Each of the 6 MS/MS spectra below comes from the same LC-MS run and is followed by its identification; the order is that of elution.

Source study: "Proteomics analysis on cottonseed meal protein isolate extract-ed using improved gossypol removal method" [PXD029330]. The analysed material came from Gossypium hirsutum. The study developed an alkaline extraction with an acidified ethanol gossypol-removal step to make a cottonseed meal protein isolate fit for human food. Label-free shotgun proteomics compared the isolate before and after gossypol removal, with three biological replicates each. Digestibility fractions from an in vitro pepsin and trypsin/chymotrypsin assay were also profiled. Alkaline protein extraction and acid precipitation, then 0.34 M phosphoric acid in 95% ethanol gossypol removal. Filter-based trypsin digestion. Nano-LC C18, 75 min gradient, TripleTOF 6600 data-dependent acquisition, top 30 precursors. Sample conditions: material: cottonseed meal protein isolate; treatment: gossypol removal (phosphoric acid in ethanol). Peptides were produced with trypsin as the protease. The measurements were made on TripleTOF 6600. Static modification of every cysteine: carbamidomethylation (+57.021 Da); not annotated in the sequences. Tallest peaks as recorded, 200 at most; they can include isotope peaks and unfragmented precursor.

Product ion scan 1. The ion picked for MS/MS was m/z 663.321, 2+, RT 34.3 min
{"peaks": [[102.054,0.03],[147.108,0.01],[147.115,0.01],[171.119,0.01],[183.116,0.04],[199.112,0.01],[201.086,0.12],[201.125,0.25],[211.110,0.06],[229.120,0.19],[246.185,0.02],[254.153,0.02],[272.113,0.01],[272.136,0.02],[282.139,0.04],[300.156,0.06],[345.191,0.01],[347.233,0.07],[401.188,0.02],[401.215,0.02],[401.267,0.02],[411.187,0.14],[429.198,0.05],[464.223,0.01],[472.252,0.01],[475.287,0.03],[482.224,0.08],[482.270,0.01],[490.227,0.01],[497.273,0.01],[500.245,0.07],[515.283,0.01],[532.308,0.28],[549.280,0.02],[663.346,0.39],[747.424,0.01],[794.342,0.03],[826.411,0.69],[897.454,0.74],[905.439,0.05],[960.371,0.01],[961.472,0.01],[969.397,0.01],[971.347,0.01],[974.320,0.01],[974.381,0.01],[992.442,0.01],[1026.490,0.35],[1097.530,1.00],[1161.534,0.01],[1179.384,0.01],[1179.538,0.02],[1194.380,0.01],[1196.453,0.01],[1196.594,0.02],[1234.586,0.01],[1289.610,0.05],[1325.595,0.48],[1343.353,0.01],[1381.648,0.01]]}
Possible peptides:
  EVAEAYMGQTVK 0.99
PTMs: none | Observed mass: 1324.627 Da
Assignments: a1 = 102.054, y1 = 147.115, internal AE = 201.086, a2 = 201.125, b2-18 = 211.110, b2 = 229.120, y2 = 246.185, b3-18 = 282.139, b3 = 300.156, y3 = 347.233, b4-18 = 411.187, b4 = 429.198, y4 = 475.287, b5-18 = 482.224, b5 = 500.245, y5-17 = 515.283, y5 = 532.308, y10^2 = 549.280, b7 = 794.342, y7 = 826.411, y8 = 897.454, y9 = 1026.490, y10 = 1097.530, b11-18 = 1161.534, b11 = 1179.538, y11 = 1196.594

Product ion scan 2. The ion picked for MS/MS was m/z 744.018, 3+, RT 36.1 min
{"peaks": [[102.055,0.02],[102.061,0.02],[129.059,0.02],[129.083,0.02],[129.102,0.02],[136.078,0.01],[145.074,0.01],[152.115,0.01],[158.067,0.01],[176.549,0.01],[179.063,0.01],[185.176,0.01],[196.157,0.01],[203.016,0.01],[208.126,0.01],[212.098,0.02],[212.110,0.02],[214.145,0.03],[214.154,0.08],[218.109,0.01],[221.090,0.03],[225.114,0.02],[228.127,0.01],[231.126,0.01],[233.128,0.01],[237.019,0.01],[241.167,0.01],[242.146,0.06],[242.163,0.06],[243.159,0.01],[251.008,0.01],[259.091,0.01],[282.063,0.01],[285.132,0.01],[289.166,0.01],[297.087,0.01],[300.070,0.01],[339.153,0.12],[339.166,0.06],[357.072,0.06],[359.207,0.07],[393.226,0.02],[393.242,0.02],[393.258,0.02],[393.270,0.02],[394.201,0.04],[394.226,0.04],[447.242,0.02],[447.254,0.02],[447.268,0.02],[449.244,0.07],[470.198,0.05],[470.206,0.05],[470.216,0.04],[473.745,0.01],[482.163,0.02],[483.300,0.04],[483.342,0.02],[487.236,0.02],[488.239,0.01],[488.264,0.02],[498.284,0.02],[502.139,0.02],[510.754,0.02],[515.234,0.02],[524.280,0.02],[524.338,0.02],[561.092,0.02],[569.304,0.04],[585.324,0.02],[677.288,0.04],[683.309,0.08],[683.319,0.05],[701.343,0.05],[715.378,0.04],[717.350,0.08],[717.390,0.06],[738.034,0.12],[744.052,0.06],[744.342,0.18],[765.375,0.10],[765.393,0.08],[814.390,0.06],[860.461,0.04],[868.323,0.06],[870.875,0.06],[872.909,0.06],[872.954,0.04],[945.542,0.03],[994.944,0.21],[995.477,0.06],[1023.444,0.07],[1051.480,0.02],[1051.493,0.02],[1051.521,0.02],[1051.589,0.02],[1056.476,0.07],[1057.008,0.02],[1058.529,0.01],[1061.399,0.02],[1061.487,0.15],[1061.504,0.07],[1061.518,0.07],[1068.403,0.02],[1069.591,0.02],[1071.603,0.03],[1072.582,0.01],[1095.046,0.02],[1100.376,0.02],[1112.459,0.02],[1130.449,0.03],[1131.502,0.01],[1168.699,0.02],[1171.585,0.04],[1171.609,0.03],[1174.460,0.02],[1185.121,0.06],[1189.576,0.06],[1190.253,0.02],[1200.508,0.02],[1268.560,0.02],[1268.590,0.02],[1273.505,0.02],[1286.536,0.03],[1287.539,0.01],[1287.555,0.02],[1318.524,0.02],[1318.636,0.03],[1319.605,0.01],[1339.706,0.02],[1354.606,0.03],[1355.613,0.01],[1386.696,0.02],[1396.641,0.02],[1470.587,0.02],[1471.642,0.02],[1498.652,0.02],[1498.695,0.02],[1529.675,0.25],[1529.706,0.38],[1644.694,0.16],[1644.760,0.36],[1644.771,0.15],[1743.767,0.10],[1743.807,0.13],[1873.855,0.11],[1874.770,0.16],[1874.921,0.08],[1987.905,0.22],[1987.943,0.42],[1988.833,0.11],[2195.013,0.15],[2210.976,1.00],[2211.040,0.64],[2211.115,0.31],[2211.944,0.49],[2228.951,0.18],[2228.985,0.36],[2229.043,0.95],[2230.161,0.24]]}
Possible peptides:
  QLNMVDPNEKDSSGNELPSR 0.99
PTMs: none | Observed mass: 2229.032 Da
Assignments: immonium E = 102.055, a2 = 214.154, b2 = 242.146, b3-17 = 339.166, y3 = 359.207, b4-17 = 470.206, b4 = 487.236, b6-18 = 683.319, b6 = 701.343, y6 = 715.378, y14^2 = 765.375, b16-18^2 = 870.875, y18^2 = 994.944, b9-18 = 1023.444, y19^2 = 1051.493, y10 = 1061.487, y11-18 = 1171.585, y11 = 1189.576, y12 = 1318.636, b12-17 = 1354.606, b12-17 M+1 = 1355.613, b14-17 = 1498.652, y14 = 1529.706, y15 = 1644.760, y16 = 1743.807

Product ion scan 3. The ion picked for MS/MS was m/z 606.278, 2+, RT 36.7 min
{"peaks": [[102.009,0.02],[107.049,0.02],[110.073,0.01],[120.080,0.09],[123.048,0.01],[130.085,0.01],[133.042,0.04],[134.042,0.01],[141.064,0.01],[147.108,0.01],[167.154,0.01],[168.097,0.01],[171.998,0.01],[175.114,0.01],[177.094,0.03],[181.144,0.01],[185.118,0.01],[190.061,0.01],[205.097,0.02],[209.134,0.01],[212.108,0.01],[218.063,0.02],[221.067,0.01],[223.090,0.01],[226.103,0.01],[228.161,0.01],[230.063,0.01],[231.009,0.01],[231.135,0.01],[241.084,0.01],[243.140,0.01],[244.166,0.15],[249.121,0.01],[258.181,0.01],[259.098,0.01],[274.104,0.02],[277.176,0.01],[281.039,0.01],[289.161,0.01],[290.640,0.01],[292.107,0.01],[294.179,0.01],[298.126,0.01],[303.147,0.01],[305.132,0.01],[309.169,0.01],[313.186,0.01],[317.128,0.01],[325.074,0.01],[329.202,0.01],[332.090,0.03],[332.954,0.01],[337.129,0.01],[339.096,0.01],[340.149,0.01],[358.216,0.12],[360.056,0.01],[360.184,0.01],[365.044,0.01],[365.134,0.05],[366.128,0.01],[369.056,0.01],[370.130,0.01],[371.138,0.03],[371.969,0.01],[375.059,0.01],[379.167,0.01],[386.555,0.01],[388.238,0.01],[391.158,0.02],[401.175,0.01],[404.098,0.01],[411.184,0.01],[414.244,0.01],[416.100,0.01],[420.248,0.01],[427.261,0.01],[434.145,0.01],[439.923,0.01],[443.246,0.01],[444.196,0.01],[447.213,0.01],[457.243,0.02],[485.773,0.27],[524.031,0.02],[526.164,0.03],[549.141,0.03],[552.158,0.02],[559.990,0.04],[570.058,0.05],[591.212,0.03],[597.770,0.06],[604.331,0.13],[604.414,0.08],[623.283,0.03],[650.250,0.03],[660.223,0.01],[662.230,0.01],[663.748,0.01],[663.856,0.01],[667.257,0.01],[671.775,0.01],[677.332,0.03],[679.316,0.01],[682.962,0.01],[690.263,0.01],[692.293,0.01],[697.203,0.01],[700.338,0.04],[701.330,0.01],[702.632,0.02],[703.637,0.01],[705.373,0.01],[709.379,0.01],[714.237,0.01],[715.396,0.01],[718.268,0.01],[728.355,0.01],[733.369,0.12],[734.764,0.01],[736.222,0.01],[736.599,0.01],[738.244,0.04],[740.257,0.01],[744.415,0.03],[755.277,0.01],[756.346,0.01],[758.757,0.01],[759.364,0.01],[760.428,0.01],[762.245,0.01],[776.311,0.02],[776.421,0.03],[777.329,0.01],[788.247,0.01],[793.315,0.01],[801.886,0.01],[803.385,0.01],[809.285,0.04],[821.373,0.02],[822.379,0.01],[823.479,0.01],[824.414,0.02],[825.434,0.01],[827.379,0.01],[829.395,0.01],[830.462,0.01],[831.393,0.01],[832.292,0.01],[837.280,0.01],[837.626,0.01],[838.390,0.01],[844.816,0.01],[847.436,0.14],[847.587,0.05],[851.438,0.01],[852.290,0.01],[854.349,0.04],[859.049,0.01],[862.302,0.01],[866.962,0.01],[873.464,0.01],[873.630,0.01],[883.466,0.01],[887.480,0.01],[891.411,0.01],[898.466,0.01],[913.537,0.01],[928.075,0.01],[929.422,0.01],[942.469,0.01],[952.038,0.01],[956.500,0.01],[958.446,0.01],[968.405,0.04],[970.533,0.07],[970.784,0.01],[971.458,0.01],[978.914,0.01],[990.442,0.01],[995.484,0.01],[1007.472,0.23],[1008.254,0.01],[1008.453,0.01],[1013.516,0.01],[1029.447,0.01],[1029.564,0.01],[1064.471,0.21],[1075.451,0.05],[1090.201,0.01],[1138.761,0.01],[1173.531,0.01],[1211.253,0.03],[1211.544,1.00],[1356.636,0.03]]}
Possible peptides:
  FGCNEFVNPK 0.98
PTMs: only the fixed ones | Observed mass: 1210.541 Da
Assignments: immonium F = 120.080, y1-17 = 130.085, immonium C(cam) = 133.042, b2 = 205.097, y2 = 244.166, a3 = 337.129, y3 = 358.216, b3 = 365.134, prec-17^2 = 597.770, b6-17 = 738.244, b6 = 755.277, y7 = 847.436, b7 = 854.349, b8 = 968.405, y8-17 = 990.442, y8 = 1007.472, y9 = 1064.471

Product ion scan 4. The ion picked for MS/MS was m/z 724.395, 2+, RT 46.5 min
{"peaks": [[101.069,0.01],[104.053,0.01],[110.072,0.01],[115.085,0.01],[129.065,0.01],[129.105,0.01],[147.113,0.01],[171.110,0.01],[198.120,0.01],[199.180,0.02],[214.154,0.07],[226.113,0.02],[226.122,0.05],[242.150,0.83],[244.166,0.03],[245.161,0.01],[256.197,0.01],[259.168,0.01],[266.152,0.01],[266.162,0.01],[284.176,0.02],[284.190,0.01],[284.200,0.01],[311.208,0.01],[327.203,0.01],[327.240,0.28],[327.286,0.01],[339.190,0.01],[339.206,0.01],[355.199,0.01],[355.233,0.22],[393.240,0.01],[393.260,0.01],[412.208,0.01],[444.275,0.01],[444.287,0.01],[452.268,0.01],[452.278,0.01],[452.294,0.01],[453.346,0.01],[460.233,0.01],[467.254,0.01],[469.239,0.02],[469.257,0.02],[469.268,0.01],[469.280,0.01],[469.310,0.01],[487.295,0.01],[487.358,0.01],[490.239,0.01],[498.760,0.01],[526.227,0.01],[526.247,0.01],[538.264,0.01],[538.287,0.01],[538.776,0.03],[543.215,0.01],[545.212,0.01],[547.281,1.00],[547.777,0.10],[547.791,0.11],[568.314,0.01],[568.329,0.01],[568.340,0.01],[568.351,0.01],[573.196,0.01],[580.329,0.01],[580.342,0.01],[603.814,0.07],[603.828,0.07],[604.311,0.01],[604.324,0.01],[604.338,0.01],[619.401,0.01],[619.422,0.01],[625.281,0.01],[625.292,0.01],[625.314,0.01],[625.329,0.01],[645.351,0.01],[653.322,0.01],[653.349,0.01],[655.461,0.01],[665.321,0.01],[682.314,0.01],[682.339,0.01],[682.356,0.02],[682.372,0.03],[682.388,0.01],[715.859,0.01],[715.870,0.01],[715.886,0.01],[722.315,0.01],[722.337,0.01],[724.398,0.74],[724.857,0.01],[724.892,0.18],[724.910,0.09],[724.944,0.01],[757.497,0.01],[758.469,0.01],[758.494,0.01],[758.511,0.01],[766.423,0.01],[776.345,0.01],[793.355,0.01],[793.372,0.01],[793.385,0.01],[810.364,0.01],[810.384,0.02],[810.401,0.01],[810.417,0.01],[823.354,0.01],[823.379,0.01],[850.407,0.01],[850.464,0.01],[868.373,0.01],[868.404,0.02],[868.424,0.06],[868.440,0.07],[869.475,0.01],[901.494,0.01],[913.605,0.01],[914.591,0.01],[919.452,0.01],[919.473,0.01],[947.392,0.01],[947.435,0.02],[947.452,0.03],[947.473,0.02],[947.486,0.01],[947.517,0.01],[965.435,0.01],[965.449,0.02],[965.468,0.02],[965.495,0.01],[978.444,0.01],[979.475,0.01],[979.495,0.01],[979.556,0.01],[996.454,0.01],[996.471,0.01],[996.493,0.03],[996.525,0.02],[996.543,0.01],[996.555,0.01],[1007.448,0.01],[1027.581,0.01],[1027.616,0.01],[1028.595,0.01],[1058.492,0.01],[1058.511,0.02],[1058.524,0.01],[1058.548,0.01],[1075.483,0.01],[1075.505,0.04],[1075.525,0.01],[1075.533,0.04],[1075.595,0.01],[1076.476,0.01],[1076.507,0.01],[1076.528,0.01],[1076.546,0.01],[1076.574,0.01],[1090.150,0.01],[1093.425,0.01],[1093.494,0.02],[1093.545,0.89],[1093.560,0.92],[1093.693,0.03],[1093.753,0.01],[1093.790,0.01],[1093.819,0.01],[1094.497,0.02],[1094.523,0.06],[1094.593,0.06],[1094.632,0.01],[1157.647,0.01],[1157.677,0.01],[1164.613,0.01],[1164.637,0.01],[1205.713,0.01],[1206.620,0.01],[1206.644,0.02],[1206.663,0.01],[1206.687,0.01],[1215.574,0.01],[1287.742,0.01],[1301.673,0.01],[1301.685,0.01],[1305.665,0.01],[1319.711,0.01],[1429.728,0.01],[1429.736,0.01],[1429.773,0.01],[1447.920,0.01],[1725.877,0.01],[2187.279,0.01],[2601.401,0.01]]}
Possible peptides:
  AGLIPQWNVNAHK 0.99
PTMs: none | Observed mass: 1446.775 Da
Assignments: a2 = 101.069, immonium H = 110.072, b2 = 129.065, y1 = 147.113, a3 = 214.154, b3 = 242.150, y2-18 = 266.162, y2 = 284.176, a4 = 327.240, b4 = 355.233, b5 = 452.294, y4 = 469.257, y8-17^2 = 490.239, y8^2 = 498.760, y9-17^2 = 538.776, y9^2 = 547.281, y5 = 568.314, b6 = 580.342, y10^2 = 603.828, y10^2 M+1 = 604.324, y6 = 682.356, prec-17^2 = 715.886, prec^2 = 724.398, b7 = 766.423, y7 = 868.440, y8-17 = 979.475, y8 = 996.493, y9 = 1093.545, b10 = 1093.560, b11 = 1164.613, y10 = 1206.644, b12 = 1301.673, y11 = 1319.711

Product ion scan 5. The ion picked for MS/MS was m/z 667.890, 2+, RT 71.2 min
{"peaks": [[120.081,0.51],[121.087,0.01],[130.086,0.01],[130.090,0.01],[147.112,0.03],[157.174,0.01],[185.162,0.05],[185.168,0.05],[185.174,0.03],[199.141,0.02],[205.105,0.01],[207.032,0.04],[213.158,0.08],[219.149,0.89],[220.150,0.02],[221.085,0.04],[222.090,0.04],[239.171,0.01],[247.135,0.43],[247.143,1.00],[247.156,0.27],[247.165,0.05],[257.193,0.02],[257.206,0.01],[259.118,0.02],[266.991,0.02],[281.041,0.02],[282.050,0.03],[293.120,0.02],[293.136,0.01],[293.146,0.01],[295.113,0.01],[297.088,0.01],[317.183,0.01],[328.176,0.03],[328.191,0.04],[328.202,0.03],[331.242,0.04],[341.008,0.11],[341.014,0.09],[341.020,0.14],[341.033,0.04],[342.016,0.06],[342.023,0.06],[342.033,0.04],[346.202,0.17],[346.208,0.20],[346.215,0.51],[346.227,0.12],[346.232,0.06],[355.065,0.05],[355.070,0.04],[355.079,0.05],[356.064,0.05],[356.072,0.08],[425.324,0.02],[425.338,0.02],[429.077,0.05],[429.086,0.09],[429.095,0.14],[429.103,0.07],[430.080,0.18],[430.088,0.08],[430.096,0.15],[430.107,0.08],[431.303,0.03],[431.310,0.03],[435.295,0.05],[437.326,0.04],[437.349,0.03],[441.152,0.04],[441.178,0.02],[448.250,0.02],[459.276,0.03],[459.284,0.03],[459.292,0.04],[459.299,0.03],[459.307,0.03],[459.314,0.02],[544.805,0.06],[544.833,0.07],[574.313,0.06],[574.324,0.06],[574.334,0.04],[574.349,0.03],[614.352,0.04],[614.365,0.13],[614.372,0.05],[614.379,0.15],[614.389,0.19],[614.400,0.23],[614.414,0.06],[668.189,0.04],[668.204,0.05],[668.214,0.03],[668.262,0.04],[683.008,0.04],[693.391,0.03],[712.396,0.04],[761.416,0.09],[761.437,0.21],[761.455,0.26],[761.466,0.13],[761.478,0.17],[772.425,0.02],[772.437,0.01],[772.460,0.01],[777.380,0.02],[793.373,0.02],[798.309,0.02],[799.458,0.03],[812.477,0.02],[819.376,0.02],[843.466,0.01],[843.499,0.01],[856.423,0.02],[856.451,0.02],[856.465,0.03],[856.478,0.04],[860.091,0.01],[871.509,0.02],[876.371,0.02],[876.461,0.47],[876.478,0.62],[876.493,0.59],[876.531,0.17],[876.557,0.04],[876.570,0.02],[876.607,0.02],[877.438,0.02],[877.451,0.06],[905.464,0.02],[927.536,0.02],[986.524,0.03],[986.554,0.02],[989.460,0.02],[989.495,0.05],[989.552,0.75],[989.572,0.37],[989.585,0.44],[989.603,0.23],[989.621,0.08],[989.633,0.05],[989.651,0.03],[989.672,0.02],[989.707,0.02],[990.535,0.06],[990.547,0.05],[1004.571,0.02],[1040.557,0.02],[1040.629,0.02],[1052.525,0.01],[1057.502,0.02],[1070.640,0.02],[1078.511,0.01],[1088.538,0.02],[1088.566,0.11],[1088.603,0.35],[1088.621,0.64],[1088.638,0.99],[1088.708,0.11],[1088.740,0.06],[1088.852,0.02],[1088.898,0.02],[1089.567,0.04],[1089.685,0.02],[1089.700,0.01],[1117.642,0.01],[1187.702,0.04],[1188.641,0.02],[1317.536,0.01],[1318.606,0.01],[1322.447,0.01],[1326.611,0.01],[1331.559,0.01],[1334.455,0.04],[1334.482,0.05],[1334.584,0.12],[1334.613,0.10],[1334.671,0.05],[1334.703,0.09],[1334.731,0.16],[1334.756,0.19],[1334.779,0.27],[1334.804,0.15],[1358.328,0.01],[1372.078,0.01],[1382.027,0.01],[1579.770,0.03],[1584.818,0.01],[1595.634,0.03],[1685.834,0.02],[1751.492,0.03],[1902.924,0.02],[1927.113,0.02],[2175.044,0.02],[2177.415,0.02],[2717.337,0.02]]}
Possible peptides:
  FVVLDFPSVLAK 0.99
PTMs: none | Observed mass: 1333.765 Da
Assignments: immonium F = 120.081, y1-17 = 130.086, y1 = 147.112, a2 = 219.149, a2 M+1 = 220.150, b2 = 247.143, b3-18 = 328.202, b3 = 346.215, a4 = 431.303, b4 = 459.292, b5 = 574.324, y6 = 614.389, y7 = 761.455, y8 = 876.478, b8 = 905.464, b9-18 = 986.524, y9 = 989.572, y10-18 = 1070.640, y10 = 1088.638, b10 = 1117.642, y11 = 1187.702, prec = 1334.779

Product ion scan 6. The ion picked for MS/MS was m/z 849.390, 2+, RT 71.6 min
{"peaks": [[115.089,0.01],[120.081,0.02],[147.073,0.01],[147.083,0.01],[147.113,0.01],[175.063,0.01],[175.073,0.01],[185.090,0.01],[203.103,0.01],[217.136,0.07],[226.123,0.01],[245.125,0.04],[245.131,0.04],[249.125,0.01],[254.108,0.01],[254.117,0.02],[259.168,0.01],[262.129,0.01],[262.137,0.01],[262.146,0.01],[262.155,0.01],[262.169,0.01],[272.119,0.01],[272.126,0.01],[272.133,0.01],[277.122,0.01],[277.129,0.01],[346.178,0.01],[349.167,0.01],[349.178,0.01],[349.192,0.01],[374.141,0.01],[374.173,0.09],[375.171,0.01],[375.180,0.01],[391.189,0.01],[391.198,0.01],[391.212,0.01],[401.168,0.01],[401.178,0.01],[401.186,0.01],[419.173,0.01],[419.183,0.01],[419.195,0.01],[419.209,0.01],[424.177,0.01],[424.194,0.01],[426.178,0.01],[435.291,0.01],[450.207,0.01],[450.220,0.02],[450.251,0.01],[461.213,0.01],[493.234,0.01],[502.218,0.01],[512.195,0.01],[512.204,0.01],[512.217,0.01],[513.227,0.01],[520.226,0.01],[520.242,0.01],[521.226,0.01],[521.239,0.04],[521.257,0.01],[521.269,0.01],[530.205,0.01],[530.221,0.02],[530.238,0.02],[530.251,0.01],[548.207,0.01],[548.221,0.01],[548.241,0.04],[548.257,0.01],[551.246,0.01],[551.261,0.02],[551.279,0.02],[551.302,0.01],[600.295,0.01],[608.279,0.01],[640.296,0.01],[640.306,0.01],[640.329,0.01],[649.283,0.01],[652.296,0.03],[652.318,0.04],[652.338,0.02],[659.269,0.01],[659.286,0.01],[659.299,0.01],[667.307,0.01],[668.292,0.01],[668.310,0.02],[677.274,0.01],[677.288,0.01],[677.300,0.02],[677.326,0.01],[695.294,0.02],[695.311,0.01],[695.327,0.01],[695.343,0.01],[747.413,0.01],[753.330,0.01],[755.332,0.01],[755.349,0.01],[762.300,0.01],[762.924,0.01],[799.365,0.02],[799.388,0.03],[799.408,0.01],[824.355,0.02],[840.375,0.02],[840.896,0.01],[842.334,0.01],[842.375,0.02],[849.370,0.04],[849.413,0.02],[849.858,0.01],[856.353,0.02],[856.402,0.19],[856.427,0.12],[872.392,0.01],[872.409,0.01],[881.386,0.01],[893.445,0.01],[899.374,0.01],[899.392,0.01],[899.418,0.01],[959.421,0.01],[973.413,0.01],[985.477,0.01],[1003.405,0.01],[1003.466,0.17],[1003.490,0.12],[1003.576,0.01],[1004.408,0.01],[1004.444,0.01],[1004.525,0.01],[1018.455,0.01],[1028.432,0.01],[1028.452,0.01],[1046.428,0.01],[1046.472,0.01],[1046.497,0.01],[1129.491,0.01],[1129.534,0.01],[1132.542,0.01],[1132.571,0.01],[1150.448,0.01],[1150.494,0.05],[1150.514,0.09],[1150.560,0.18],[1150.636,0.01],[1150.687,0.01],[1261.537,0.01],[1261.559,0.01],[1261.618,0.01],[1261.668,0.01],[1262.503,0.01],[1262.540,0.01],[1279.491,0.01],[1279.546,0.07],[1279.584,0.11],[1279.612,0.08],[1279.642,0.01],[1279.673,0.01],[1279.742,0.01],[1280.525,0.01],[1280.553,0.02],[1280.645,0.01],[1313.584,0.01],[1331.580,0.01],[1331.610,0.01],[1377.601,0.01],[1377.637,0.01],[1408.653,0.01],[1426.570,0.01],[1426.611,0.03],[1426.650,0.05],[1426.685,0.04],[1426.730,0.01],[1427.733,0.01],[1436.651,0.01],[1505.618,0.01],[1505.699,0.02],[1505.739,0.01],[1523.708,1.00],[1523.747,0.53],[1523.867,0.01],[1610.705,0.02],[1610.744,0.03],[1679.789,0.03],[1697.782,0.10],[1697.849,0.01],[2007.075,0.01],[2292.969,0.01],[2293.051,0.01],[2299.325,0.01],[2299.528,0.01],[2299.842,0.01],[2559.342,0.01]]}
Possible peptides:
  SSPFEFFGFTTTSDK 0.99
PTMs: none | Observed mass: 1696.765 Da
Assignments: immonium F = 120.081, y1 = 147.113, b2 = 175.073, internal TT = 203.103, internal PF-28 = 217.136, internal PF = 245.131, internal FT = 249.125, b3-18 = 254.117, y2 = 262.137, b3 = 272.126, y3 = 349.167, internal PFE = 374.173, internal PFE M+1 = 375.180, y7-18^2 = 391.189, a4 = 391.198, b4-18 = 401.186, b4 = 419.195, y4 = 450.220, y9-18^2 = 493.234, a5 = 520.242, internal PFEF = 521.239, b5-18 = 530.221, b5 = 548.241, y5 = 551.261, y11^2 = 640.296, y6 = 652.318, a6 = 667.307, internal PFEFF = 668.310, b6-18 = 677.300, b6 = 695.311, y7 = 799.388, b7-18 = 824.355, prec-18^2 = 840.375, b7 = 842.375, y8 = 856.402, b8-18 = 881.386, b8 = 899.392, y9-18 = 985.477, y9 = 1003.466, b9-18 = 1028.452, b9 = 1046.472, b10-18 = 1129.491, y10-18 = 1132.542, y10 = 1150.560, y11-18 = 1261.559, y11 = 1279.584, b12-18 = 1331.610, y12-18 = 1408.653, y12 = 1426.650, b13 = 1436.651, y13-18 = 1505.699, y13 = 1523.708, y14 = 1610.744, prec = 1697.782